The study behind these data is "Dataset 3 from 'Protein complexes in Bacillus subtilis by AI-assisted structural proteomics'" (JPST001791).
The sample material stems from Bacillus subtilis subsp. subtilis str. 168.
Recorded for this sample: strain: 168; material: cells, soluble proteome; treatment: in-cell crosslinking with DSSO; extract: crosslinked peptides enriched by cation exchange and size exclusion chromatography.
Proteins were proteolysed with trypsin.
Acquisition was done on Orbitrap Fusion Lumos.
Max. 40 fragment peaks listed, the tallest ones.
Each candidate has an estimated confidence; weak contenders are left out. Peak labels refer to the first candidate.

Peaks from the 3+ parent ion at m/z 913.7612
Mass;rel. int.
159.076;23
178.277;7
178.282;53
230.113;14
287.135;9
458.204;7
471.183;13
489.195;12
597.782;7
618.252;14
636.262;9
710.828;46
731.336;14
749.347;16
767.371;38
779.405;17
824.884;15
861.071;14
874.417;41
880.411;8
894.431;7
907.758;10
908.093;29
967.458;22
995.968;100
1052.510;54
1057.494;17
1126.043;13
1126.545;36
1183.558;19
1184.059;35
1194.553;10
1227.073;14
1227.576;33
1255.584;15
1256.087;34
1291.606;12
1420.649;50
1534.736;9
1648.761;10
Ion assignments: {"y6": 779.405, "y7": 894.431, "y8": 1057.494, "y9": 1194.553, "y9++": 597.782, "y11": 1420.649, "y11++": 710.828, "y12++": 767.371, "y13": 1648.761, "y13++": 824.884, "y14++": 874.417, "y15++": 967.458, "y16++": 995.968, "y17++": 1052.510, "y18++": 1126.043, "y19++": 1183.558, "y20++": 1227.073, "y21++": 1255.584, "y22+++": 861.071, "b2": 159.076, "b3": 230.113, "b4": 287.135, "b6": 489.195, "b7": 636.262, "b8": 749.347, "b6-H2O": 471.183, "b7-H2O": 618.252, "b8-H2O": 731.336, "p-H2O+++": 907.758, "p-NH3+++": 908.093, "int(GWVD)": 458.204, "y19++ M+1": 1184.059, "y20++ M+1": 1227.576, "y21++ M+1": 1256.087}
Peptide: TGAGSDFLGWVDLPEHYDKEEFAR (near certain, 99%)
PTMs: none; Chemical formula: C124H175N31O40; Mass error: +0.2 ppm; Explained intensity: 86%; Cleavages seen: 16 of 23; Neutral mass: 2738.262 Da; Order taken from the database: T1-G2, P14-E15, K19-R24